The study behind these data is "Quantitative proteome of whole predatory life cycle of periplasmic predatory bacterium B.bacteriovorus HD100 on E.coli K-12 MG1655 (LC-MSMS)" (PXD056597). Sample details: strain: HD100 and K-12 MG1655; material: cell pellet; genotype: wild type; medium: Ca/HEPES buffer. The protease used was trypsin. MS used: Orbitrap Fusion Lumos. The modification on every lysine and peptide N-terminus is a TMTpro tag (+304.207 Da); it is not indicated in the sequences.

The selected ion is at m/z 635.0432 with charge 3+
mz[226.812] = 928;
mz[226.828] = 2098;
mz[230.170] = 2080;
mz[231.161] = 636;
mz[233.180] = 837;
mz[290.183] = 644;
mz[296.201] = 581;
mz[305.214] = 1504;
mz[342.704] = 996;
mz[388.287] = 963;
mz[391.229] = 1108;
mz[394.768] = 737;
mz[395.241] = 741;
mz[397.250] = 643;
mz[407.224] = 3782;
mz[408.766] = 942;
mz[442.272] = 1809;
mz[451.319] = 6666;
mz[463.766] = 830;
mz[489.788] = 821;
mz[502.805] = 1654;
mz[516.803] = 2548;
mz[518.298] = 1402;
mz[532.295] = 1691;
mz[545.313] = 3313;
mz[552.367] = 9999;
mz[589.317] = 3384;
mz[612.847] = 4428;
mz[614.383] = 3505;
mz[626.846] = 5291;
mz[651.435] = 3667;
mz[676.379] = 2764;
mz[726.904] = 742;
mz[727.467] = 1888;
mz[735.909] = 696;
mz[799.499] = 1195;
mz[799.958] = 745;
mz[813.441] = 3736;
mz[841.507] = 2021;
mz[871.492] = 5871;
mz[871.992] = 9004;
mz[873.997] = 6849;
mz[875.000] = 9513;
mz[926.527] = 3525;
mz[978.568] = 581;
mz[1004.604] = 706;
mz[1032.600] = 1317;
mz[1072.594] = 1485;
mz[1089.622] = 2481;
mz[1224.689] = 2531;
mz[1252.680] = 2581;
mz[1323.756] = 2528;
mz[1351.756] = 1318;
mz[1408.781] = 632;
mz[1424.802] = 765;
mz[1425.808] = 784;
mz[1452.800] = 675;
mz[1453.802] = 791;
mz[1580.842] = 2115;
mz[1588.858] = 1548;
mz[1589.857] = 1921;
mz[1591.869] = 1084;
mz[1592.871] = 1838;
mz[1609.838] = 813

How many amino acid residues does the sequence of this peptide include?
The peptide is 11 residues long.

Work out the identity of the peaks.
b1²⁺: 231.161
cleaved tag: 305.214
b4²⁺: 408.766
y1: 451.319
b6²⁺: 516.803
b7²⁺: 545.313
y2: 552.367
b8²⁺: 626.846
y3: 651.435
b9²⁺: 676.379
b10²⁺: 726.904
b4-NH3: 799.499
a6: 1004.604
b6: 1032.600
b7-NH3: 1072.594
b7: 1089.622
a8: 1224.689
b8: 1252.680
a9: 1323.756
b9: 1351.756
y10-H2O: 1424.802
y10-H2O+i: 1425.808
b10: 1452.800
b10+i: 1453.802

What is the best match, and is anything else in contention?
#1 RILESEGYVTK (prob. 0.99)

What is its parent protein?
Putative transcriptional regulator PhoB-like (Bd0374, Q6MQT6), residues 61 to 71.